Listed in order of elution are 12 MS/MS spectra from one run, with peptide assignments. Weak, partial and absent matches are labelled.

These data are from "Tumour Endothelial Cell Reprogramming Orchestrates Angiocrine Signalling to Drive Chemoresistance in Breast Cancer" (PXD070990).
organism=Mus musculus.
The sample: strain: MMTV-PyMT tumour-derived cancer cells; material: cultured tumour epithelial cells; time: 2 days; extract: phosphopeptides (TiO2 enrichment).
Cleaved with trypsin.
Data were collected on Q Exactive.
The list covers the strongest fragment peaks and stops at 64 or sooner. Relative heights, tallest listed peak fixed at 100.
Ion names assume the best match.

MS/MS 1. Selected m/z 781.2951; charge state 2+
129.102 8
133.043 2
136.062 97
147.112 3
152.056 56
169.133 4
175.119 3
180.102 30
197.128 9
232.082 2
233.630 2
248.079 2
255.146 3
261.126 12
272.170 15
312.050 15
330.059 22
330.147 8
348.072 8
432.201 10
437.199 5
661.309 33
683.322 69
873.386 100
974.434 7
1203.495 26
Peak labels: 175.119 -> y1; 272.170 -> y2; 432.201 -> y3; 661.309 -> y5; 873.386 -> y7; 437.199 -> y7^2; 974.434 -> y8; 261.126 -> b2; 255.146 -> y2-NH3; 1203.495 -> y10-H3PO4; 197.128 -> b2-CH4SO; 330.147 -> b3-H3PO4; 133.043 -> imm(C(cam))
Proposed peptides:
1. IM[+15.9949]S[+79.9663]C[+57.0215]TPDTQC[+57.0215]PR (confidence 98%)
Calculated mass: 1560.5772 Da
Cleavages seen: 7 of 11
Order taken from the database: I1-M2, S3-C4, P6-D7, T8-Q9

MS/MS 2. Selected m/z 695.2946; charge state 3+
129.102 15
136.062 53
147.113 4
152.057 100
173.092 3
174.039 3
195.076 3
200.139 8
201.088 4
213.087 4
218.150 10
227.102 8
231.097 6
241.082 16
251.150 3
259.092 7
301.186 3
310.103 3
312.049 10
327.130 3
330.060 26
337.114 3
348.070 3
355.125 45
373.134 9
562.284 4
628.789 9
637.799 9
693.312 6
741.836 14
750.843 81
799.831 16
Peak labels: 147.113 -> y1; 218.150 -> y2; 562.284 -> y5; 799.831 -> y13^2; 259.092 -> b2; 373.134 -> b3; 129.102 -> y1-H2O; 200.139 -> y2-H2O; 637.799 -> y11-H3PO4^2; 750.843 -> y13-H3PO4^2; 241.082 -> b2-H2O; 355.125 -> b3-H2O; 231.097 -> a2; 173.092 -> int. EA-CO; 201.088 -> int. EA; 227.102 -> int. PE
Proposed peptides:
1. EENLPEES[+79.9663]EEQKQSEAK (confidence 80%)
2. EENLPEESEEQKQS[+79.9663]EAK (confidence 10%)

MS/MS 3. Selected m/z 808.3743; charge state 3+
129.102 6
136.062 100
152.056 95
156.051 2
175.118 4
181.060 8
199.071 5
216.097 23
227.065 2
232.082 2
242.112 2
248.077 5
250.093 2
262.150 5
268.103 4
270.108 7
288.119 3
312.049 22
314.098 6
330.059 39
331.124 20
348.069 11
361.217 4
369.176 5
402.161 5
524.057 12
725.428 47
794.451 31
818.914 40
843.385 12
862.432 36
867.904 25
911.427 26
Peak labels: 175.118 -> y1; 262.150 -> y2; 361.217 -> y3; 725.428 -> y7; 867.904 -> y16^2; 911.427 -> y17^2; 216.097 -> b2; 331.124 -> b3; 402.161 -> b4; 843.385 -> b9; 794.451 -> y8-H3PO4; 818.914 -> y16-H3PO4^2; 862.432 -> y17-H3PO4^2; 199.071 -> b2-NH3; 314.098 -> b3-NH3; 242.112 -> int. SPG; 270.108 -> int. DAT-H2O; 288.119 -> int. DAT
Proposed peptides:
1. SQDATVSPGSEQSEKS[+79.9663]PGPIVSR (confidence 95%)
Calculated mass: 2422.1013 Da
Cleavages seen: 10 of 22
Order taken from the database: S1-Q2, T5-V6, P8-G9, S10-S16, P17-I20

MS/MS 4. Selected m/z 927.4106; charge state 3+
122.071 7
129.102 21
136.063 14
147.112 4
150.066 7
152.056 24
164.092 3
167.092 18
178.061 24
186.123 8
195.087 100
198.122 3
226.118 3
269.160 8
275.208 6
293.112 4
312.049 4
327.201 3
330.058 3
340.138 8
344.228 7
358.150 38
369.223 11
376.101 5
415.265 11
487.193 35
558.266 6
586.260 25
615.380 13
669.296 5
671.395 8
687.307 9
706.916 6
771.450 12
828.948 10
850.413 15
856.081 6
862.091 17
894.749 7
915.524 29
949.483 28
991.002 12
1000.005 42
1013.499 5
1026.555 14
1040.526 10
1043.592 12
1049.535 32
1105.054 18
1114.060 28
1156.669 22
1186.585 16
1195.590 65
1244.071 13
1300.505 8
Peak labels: 147.112 -> y1; 275.208 -> y2; 1013.499 -> y10; 195.087 -> b2; 358.150 -> b3; 487.193 -> b4; 586.260 -> b5; 687.307 -> b6; 129.102 -> y1-H2O; 344.228 -> y3-H3PO4; 415.265 -> y4-H3PO4; 615.380 -> y6-H3PO4; 915.524 -> y10-H3PO4; 1156.669 -> y12-H3PO4; 671.395 -> y14-H3PO4^2; 706.916 -> y15-H3PO4^2; 828.948 -> y17-H3PO4^2; 340.138 -> b3-H2O; 669.296 -> b6-H2O; 1300.505 -> b13-H3PO4; 167.092 -> a2; 558.266 -> a5; 894.749 -> precursor-H3PO4^3; 186.123 -> int. GK; 293.112 -> int. YE
Proposed peptides:
1. GHYEVTGS[+79.9663]DDEAGKLQGSGVSLAS[+79.9663]KK (confidence 85%)
2. GHYEVTGS[+79.9663]DDEAGKLQGSGVS[+79.9663]LASKK (confidence 5%)
Calculated mass: 2779.2103 Da
Cleavages seen: 8 of 25
Order taken from the database: G1-H2, G7-Q16, G17-S24

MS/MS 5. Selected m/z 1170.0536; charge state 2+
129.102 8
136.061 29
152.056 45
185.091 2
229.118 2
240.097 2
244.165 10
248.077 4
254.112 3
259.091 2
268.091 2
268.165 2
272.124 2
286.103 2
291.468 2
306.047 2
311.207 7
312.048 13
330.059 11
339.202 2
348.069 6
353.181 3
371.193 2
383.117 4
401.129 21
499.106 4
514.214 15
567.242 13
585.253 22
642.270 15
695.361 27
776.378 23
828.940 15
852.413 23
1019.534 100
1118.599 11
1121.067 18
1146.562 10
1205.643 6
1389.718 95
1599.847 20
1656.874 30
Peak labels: 244.165 -> y2; 1019.534 -> y10; 1118.599 -> y11; 1205.643 -> y12; 1389.718 -> y14; 695.361 -> y14^2; 1599.847 -> y16; 1656.874 -> y17; 828.940 -> y17^2; 499.106 -> b4; 129.102 -> y1-H2O; 286.103 -> b3-H3PO4; 401.129 -> b4-H3PO4; 514.214 -> b5-H3PO4; 585.253 -> b6-H3PO4; 642.270 -> b7-H3PO4; 852.413 -> b9-H3PO4; 1121.067 -> precursor-H3PO4^2; 185.091 -> int. PS; 229.118 -> int. DL; 254.112 -> int. PSS-H2O; 268.165 -> int. GPL; 272.124 -> int. PSS; 339.202 -> int. LAGP; 371.193 -> int. PSSV
Proposed peptides:
1. S[+79.9663]SEDLAGPLPSSVPSSTTSSKPK (confidence 70%)
2. SS[+79.9663]EDLAGPLPSSVPSSTTSSKPK (confidence 20%)

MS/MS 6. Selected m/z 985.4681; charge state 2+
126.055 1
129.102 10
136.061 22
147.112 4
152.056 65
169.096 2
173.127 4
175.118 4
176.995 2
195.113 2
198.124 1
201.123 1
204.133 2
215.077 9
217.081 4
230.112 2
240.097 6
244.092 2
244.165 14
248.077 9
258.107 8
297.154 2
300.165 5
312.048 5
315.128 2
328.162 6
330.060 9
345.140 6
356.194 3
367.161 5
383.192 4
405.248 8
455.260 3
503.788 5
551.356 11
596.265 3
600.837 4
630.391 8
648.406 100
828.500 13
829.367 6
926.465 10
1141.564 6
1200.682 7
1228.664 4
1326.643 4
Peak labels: 147.112 -> y1; 244.165 -> y2; 551.356 -> y5; 648.406 -> y6; 926.465 -> y8; 1141.564 -> y10; 1326.643 -> y12; 217.081 -> b2; 345.140 -> b3; 829.367 -> b8; 129.102 -> y1-H2O; 828.500 -> y8-H3PO4; 1228.664 -> y12-H3PO4; 195.113 -> int. PP; 230.112 -> int. QE-CO; 240.097 -> int. QE-H2O; 244.092 -> int. DQ; 258.107 -> int. QE; 315.128 -> int. QEG; 356.194 -> int. GLNA; 405.248 -> int. PPPL
Proposed peptides:
1. TDQEGLNASQPT[+79.9663]PPPLPK (confidence 98%)
Calculated mass: 1968.9194 Da
Cleavages seen: 9 of 17
Order taken from the database: T1-D2, E4-L6, N7-A8, S9-Q10, P11-T12, P14-L16

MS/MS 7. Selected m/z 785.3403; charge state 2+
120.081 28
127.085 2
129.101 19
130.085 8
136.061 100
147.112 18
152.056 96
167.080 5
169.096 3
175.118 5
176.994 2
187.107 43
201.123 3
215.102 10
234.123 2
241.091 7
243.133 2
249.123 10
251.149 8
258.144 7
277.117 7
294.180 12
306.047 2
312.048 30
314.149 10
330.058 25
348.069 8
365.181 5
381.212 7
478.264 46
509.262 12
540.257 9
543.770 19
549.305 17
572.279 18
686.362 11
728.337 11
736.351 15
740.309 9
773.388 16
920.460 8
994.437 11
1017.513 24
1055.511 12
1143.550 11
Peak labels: 147.112 -> y1; 294.180 -> y2; 381.212 -> y3; 478.264 -> y4; 549.305 -> y5; 686.362 -> y6; 773.388 -> y7; 920.460 -> y8; 1017.513 -> y9; 509.262 -> y9^2; 215.102 -> b2; 129.101 -> y1-H2O; 130.085 -> y1-NH3; 543.770 -> y10-H3PO4^2; 1143.550 -> y11-H3PO4; 572.279 -> y11-H3PO4^2; 994.437 -> b10-H3PO4; 187.107 -> a2; 736.351 -> precursor-H3PO4^2; 169.096 -> int. AP; 540.257 -> int. PFSHA; 120.081 -> imm(F)
Proposed peptides:
1. DVNGS[+79.9663]PFSHAPSFK (confidence 99%)
Calculated mass: 1568.6661 Da
Cleavages seen: 10 of 13
Order taken from the database: D1-V2, N3-S5

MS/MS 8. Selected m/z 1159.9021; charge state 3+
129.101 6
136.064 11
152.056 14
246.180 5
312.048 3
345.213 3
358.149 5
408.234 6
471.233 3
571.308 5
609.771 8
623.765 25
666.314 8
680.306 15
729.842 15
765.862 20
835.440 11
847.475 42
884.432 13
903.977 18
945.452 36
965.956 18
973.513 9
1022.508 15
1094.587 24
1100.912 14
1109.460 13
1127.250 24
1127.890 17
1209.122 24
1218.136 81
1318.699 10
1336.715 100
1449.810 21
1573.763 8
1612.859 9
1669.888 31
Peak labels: 345.213 -> y3; 571.308 -> y5; 1336.715 -> y12; 1449.810 -> y13; 1612.859 -> y14; 1669.888 -> y15; 835.440 -> y15^2; 903.977 -> y16^2; 1218.136 -> y22^2; 129.101 -> y1-H2O; 1318.699 -> y12-H2O; 1209.122 -> y22-H2O^2; 945.452 -> b9-H3PO4; 1573.763 -> b15-H3PO4; 884.432 -> b17-H3PO4^2; 965.956 -> b18-H3PO4^2; 1022.508 -> b19-H3PO4^2; 1127.250 -> precursor-H3PO4^3; 358.149 -> int. YHG; 471.233 -> int. LYHG
Proposed peptides:
1. VASLS[+79.9663]PART[+79.9663]PPASLYHGYLPENGVLRPEPTK (confidence 60%)
2. VAS[+79.9663]LSPART[+79.9663]PPASLYHGYLPENGVLRPEPTK (confidence 15%)
3. VAS[+79.9663]LS[+79.9663]PARTPPASLYHGYLPENGVLRPEPTK (confidence 10%)

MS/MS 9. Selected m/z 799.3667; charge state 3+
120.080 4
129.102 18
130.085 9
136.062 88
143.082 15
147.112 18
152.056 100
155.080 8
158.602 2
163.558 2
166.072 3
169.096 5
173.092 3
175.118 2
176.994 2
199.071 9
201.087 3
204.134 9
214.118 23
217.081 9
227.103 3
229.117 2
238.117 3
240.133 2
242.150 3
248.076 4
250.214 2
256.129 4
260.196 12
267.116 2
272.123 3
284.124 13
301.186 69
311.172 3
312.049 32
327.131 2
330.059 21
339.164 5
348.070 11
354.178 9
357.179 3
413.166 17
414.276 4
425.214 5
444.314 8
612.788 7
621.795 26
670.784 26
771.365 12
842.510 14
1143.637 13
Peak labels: 147.112 -> y1; 260.196 -> y2; 444.314 -> y4; 670.784 -> y12^2; 143.082 -> b2; 214.118 -> b3; 771.365 -> b10; 129.102 -> y1-H2O; 130.085 -> y1-NH3; 621.795 -> y12-H3PO4^2; 354.178 -> b5-H2O; 425.214 -> b6-H2O; 238.117 -> int. TPG-H2O; 242.150 -> int. AGI; 256.129 -> int. TPG; 272.123 -> int. AAE; 357.179 -> int. TPGT
Proposed peptides:
1. AAAASAAEAGIATPGTEDS[+79.9663]DDALLK (confidence 75%)
2. AAAASAAEAGIATPGT[+79.9663]EDSDDALLK (confidence 15%)

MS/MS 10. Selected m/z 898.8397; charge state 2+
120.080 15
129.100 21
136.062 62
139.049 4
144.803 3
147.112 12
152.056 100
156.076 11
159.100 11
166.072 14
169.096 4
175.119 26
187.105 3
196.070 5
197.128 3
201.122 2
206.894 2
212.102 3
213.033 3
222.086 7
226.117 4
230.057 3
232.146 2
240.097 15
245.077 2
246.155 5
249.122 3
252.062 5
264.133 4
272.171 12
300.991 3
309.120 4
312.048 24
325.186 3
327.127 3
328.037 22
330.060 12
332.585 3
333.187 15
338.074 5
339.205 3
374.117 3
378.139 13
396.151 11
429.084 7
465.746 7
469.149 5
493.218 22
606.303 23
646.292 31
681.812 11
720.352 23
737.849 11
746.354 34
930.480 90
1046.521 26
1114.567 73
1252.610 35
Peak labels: 175.119 -> y1; 246.155 -> y2; 333.187 -> y3; 493.218 -> y4; 606.303 -> y5; 720.352 -> y6; 930.480 -> y8; 465.746 -> y8^2; 1114.567 -> y10; 328.037 -> b2; 429.084 -> b3; 230.057 -> b2-H3PO4; 325.186 -> int. PLN
Proposed peptides:
1. S[+79.9663]C[+57.0215]TSS[+79.9663]PSPLNLC[+57.0215]SAR (confidence 80%)
2. S[+79.9663]C[+57.0215]TS[+79.9663]SPSPLNLC[+57.0215]SAR (confidence 10%)

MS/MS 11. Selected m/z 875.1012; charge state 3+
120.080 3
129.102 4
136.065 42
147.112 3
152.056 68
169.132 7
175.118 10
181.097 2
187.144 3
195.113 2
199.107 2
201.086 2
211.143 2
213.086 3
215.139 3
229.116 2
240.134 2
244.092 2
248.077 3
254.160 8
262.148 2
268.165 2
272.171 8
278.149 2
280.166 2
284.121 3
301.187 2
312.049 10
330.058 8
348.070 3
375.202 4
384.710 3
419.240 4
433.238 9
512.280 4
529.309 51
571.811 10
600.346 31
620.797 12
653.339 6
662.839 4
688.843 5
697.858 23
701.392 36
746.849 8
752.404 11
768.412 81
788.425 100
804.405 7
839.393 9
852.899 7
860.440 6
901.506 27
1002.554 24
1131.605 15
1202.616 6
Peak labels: 175.118 -> y1; 262.148 -> y2; 529.309 -> y5; 600.346 -> y6; 701.392 -> y7; 788.425 -> y8; 901.506 -> y9; 1002.554 -> y10; 1131.605 -> y11; 254.160 -> b2; 746.849 -> b13^2; 512.280 -> y5-NH3; 768.412 -> b7-H3PO4; 384.710 -> b7-H3PO4^2; 433.238 -> b8-H3PO4^2; 620.797 -> b11-H2O^2; 697.858 -> b13-H3PO4^2; 852.899 -> b15-H2O^2; 181.097 -> int. PT-H2O; 187.144 -> int. TL-CO; 195.113 -> int. PP; 199.107 -> int. PT; 201.086 -> int. AE; 211.143 -> int. PL; 215.139 -> int. TL; 268.165 -> int. PLG; 120.080 -> imm(F)
Proposed peptides:
1. RPLGNFT[+79.9663]PPPTYAETLSTAPVASR (confidence 99%)
Calculated mass: 2622.2843 Da
Cleavages seen: 10 of 23
Order taken from the database: R1-P2, L3-A13, P20-A22

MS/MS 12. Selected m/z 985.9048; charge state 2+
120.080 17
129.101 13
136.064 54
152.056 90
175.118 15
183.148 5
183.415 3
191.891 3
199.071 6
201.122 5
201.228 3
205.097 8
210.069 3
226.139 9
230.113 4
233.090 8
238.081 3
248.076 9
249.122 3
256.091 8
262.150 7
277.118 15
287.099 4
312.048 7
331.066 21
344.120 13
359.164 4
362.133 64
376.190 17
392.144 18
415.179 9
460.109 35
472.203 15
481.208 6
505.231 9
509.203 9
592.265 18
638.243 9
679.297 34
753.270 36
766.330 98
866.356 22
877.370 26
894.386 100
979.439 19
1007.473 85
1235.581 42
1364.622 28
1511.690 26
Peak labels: 175.118 -> y1; 262.150 -> y2; 376.190 -> y3; 505.231 -> y4; 592.265 -> y5; 679.297 -> y6; 766.330 -> y7; 894.386 -> y8; 1007.473 -> y9; 1235.581 -> y11; 1364.622 -> y12; 1511.690 -> y13; 331.066 -> b2; 460.109 -> b3; 359.164 -> y3-NH3; 233.090 -> b2-H3PO4; 362.133 -> b3-H3PO4; 509.203 -> b4-H3PO4; 638.243 -> b5-H3PO4; 753.270 -> b6-H3PO4; 866.356 -> b7-H3PO4; 979.439 -> b8-H3PO4; 249.122 -> int. EF-CO; 277.118 -> int. EF; 392.144 -> int. FED; 120.080 -> imm(F)
Proposed peptides:
1. S[+79.9663]YEFEDLLQSSSENSR (confidence 99%)
Calculated mass: 1969.7942 Da
Cleavages seen: 13 of 15
Order taken from the database: S1-Y2, D6-L7